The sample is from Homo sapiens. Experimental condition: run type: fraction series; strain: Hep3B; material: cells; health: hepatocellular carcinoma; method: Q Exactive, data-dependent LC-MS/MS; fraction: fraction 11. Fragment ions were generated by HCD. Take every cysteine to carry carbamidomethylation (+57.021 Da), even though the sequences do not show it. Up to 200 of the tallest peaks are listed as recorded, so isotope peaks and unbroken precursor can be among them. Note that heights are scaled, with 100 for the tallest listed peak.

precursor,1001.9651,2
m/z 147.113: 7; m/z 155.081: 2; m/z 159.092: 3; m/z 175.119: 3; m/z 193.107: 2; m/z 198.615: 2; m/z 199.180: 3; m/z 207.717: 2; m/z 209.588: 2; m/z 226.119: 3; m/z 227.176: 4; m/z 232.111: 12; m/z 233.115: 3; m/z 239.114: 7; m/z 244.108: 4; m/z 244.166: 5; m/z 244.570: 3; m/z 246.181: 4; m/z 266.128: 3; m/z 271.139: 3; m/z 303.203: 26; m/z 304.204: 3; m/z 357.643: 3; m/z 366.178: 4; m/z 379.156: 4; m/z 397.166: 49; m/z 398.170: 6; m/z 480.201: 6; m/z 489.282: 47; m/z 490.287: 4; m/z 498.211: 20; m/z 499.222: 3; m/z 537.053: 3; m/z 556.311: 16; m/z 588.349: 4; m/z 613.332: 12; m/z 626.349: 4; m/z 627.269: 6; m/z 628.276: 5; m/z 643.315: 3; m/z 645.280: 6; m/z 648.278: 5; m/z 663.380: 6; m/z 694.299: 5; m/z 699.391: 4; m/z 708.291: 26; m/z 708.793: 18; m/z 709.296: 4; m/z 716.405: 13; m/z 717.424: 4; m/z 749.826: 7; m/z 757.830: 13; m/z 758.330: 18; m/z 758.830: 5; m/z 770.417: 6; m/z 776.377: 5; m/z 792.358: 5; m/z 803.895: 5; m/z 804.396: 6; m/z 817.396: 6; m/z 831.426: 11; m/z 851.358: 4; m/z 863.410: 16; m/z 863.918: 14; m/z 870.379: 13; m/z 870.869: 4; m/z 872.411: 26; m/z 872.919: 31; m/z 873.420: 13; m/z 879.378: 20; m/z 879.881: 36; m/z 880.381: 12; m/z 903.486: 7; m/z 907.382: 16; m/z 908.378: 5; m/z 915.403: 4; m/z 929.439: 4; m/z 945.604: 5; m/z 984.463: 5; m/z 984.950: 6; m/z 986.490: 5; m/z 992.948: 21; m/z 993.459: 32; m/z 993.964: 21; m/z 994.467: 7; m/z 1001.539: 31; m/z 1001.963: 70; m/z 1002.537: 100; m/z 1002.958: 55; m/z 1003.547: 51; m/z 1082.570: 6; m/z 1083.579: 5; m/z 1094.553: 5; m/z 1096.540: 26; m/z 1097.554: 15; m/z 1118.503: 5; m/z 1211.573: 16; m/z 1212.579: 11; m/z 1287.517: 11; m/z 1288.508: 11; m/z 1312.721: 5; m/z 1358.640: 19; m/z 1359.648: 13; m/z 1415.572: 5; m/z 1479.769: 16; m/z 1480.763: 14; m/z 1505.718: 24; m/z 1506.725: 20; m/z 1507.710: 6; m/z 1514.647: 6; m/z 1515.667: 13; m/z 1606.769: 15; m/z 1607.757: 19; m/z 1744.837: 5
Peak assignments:
147.11 y1
246.18 y2
303.20 y3
489.28 y4
588.35 y5
716.41 y6
831.43 y7
1096.54 y9
1211.57 y10
1358.64 y11
1505.72 y12
1606.77 y13
803.90 y13^2
872.41 y14^2
397.17 b3
498.21 b4
645.28 b5
792.36 b6
907.38 b7
1287.52 b10
1415.57 b11
708.29 b11^2
1514.65 b12
757.83 b12^2
879.38 b14^2
699.39 y6-NH3
863.41 y14-H2O^2
379.16 b3-H2O
480.20 b4-H2O
627.27 b5-H2O
870.38 b14-H2O^2
870.87 b14-NH3^2
232.11 a2
992.95 precursor-H2O^2
993.46 precursor-NH3^2
1001.96 precursor^2
239.11 internal HT
244.11 internal WG
159.09 W immonium
233.12 a2 iso1
304.20 y3 iso1
398.17 b3 iso1
490.29 y4 iso1
628.28 b5-H2O iso1
708.79 b11^2 iso1
709.30 b11^2 iso2
758.33 b12^2 iso1
758.83 b12^2 iso2
804.40 y13^2 iso1
863.92 y14-H2O^2 iso1
872.92 y14^2 iso1
873.42 y14^2 iso2
879.88 b14^2 iso1
880.38 b14^2 iso2
908.38 b7 iso1
993.96 precursor-NH3^2 iso1
994.47 precursor-NH3^2 iso2
1212.58 y10 iso1
1359.65 y11 iso1
1506.73 y12 iso1
Top candidate: CVHTFFDHQDQVWGVK [99%]
Modifications: only the fixed ones
Elemental formula: C91H127N25O25S
Monoisotopic mass: 2001.9156 Da
Matched intensity: 62%
Bond coverage: 13 of 15
Stretches of unproven order: C1-V2, H8-Q9